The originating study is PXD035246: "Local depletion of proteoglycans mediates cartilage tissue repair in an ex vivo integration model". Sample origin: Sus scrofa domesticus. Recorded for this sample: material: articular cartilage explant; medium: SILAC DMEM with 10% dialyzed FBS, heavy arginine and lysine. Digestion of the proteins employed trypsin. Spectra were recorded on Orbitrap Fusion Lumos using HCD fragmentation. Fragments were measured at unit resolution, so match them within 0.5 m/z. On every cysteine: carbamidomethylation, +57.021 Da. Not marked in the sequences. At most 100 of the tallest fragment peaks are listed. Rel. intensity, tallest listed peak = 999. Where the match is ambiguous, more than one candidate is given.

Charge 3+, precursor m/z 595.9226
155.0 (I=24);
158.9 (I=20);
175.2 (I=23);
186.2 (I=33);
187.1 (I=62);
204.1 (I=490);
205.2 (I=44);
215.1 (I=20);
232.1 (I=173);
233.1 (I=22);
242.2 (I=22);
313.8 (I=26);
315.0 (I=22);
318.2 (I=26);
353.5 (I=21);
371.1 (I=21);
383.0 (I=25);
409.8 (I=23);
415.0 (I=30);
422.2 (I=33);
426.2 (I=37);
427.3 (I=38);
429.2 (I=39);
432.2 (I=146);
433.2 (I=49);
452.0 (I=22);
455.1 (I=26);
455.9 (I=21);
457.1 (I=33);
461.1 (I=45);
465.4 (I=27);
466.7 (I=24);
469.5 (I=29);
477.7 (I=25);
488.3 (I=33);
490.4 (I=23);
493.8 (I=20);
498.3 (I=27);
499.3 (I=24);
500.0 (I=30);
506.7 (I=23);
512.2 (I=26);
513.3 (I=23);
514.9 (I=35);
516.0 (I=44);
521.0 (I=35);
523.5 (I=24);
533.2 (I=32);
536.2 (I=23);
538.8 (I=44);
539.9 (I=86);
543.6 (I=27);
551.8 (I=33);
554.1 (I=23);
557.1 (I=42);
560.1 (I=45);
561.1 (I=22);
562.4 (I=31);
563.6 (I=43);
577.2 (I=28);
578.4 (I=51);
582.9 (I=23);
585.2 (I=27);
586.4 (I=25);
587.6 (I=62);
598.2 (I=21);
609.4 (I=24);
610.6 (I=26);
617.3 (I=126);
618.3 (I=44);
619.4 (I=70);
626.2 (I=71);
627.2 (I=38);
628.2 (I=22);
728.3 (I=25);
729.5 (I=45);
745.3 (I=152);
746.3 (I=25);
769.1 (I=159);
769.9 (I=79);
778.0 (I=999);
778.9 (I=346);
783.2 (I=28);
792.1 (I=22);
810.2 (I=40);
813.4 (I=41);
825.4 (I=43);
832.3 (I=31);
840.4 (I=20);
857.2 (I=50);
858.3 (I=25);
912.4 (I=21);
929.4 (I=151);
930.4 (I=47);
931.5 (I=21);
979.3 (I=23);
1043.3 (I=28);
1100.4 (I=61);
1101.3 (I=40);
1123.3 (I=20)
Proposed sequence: CAPGYHGNPSQGQPCR (99%)
Mods: only the fixed ones
Calculated monoisotopic mass: 1784.7471 Da
Intensity explained: 48%
Cleavages seen: 7 of 15
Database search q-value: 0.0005
Neutral mass: 1784.746 Da
Fragment matches: a2 at 204.1; b2 at 232.1; y3 at 432.2; y3 13C at 433.2; y5 at 617.3; y5 13C at 618.3; y6 at 745.3; y6 13C at 746.3; y14-H2O^2 or y14-NH3^2 at 769.1; y14^2 at 778.0; y7 at 832.3; b8 at 857.2; b8 13C at 858.3; y8 at 929.4; y8 13C at 930.4; y10 at 1100.4; y10 13C at 1101.3